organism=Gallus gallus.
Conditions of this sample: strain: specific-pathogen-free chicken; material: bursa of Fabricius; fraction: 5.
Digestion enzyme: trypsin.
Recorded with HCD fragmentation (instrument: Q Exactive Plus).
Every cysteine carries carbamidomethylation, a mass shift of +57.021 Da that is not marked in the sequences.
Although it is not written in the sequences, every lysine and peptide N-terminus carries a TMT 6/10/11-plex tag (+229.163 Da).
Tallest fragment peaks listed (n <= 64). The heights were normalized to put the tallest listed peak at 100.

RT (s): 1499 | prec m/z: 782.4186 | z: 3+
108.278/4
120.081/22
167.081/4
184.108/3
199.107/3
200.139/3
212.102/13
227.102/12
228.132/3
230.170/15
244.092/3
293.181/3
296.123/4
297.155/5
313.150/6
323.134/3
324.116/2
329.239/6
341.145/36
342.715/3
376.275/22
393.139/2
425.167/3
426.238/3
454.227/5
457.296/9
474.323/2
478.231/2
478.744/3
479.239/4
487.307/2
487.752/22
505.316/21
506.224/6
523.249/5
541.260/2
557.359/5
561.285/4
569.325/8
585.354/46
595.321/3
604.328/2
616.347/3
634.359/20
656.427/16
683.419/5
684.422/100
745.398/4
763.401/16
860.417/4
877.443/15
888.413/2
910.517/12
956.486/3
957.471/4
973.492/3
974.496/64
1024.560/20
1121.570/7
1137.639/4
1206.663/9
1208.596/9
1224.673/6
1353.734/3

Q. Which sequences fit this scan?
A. VQQVPENISFPNEEEK
Probability: 99%

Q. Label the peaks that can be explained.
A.
Imm-F	120.081
internal PN-CO	184.108
internal PE-CO	199.107
internal QV-CO	200.139
internal PN	212.102
internal PE	227.102
internal QV	228.132
whole tag	230.170
internal EN	244.092
internal PEN-H2O	323.134
b1	329.239
internal PEN	341.145
y1	376.275
internal QVPE	454.227
b2	457.296
y6-H2O++	478.744
y6-NH3++	479.239
y2-H2O	487.307
y6++	487.752
y2	505.316
internal PENIS	541.260
a3	557.359
y7++	561.285
b3	585.354
y3-H2O	616.347
y3	634.359
a4	656.427
b4	684.422
y4-H2O	745.398
y4	763.401
y5-NH3	860.417
y5	877.443
b6	910.517
y6-H2O	956.486
y6-NH3	957.471
y6	974.496
b7	1024.560
y7	1121.570
b8	1137.639
b9-H2O	1206.663
y8	1208.596
b9	1224.673
b10-H2O	1353.734

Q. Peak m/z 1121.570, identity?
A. That's y7 at m/z 1121.570, in other words the last 7 residues (FPNEEEK), charge 1+.

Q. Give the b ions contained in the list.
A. b1, b2, b3, b4, b6, b7, b8 and b9.